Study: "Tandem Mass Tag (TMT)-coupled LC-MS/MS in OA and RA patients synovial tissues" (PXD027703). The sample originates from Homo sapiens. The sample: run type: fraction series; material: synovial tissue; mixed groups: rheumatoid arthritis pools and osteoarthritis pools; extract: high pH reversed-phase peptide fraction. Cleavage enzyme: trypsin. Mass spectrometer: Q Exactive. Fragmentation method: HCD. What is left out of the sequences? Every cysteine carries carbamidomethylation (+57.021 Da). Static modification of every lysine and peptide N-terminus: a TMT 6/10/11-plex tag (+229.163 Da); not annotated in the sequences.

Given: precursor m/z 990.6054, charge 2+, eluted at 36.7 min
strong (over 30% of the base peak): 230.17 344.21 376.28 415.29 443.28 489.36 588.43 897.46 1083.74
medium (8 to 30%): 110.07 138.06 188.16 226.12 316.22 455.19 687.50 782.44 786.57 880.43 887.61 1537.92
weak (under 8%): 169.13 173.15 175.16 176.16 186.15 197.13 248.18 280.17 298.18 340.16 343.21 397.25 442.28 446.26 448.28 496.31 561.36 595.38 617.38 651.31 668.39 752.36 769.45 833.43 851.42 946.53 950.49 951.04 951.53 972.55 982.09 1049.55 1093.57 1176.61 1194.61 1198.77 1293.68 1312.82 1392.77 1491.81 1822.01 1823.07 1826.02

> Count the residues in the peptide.
14 residues.

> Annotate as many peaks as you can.
376.28 [y1] | 489.36 [y2] | 588.43 [y3] | 687.50 [y4] | 786.57 [y5] | 887.61 [y6] | 1083.74 [y8] | 1198.77 [y9] | 1537.92 [y12] | 769.45 [y12²⁺] | 344.21 [b1] | 443.28 [b2] | 668.39 [b4] | 782.44 [b5] | 897.46 [b6] | 1392.77 [b11] | 880.43 [b6-NH3] | 316.22 [a1] | 415.29 [a2] | 982.09 [precursor-NH3²⁺] | 169.13 [int(VP-CO)] | 197.13 [int(VP)] | 226.12 [int(PQ)] | 280.17 [int(PVT-H2O)] | 298.18 [int(PVT)] | 340.16 [int(PQN)] | 397.25 [int(PVTV)] | 455.19 [int(PQND)] | 496.31 [int(PVTVV)] | 651.31 [int(PQNDPV)] | 230.17 [whole tag]

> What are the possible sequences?
1. NVPQNDPVTVVVLK	very strong

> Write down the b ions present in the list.
b1, b2, b4, b5, b6 and b11.

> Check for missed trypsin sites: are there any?
Missed cleavages: none.

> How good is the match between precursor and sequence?
Calculation gives m/z 990.5983, hence an error of +7.1 ppm.

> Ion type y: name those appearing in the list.
y1, y2, y3, y4, y5, y6, y8, y9 and y12.